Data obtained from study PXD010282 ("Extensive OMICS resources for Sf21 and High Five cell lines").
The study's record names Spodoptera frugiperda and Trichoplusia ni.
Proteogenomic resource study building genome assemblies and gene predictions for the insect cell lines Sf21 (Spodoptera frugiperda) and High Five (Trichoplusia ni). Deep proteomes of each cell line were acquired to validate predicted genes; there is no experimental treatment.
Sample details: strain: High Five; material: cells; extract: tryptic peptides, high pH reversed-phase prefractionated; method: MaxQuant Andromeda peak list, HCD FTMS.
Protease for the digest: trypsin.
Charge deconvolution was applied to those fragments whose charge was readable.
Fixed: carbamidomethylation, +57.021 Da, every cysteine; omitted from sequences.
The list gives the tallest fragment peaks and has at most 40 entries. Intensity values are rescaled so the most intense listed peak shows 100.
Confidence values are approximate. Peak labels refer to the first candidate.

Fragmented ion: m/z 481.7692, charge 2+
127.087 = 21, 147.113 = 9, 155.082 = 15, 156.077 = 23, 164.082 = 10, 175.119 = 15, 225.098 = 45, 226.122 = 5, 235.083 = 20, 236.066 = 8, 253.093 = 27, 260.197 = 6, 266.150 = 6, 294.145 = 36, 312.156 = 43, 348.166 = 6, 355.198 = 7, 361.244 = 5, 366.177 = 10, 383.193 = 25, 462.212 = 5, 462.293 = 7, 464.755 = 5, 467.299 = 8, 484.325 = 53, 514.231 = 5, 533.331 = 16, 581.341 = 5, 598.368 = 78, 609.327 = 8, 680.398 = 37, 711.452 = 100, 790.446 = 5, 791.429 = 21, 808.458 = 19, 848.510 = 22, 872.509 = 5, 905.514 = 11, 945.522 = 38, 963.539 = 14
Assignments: y(1) +K 147.113; y(2) +I 260.197; y(3) +T 361.244; y(4) +T 462.293; y(5) +A 533.331; y(6) +F 680.398; y(7) +Q 808.458; y(8) +P 905.514; b(2) +GP 155.082; y(7)-H2O 790.446; y(7)-NH3 791.429; a(2) 127.087
Peptide: GPQFATTIK (very strong, 99%)
Mods: none | Elemental formula: C44H71N11O13 | Theoretical neutral mass: 961.5233 Da | Precursor error: +0.6 ppm | Matched intensity: 21% | Protein: phenylalanine--tRNA ligase (LOC113496381, A0A7E5VSX5) | Protein positions: 172-180 | Species: Trichoplusia ni | Order not shown by the fragments: none